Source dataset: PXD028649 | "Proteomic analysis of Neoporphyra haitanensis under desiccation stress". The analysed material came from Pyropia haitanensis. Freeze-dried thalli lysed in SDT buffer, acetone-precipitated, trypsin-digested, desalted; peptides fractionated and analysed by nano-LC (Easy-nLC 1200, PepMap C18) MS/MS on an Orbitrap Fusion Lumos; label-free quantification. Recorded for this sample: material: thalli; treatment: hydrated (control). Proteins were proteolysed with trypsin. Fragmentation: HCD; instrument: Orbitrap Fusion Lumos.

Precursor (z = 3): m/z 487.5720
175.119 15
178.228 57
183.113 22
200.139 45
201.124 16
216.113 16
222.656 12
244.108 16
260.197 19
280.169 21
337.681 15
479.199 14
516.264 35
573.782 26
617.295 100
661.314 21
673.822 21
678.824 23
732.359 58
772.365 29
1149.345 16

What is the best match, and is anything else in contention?
1) NLSDEIDDDRLR	0.99

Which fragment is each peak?
175.12 y1
183.11 int. LS-H2O
200.14 a2
201.12 int. LS
222.66 y3++
280.17 y4++
337.68 y5++
516.26 y8++
573.78 y9++
617.30 y10++
673.82 y11++
772.37 y6-NH3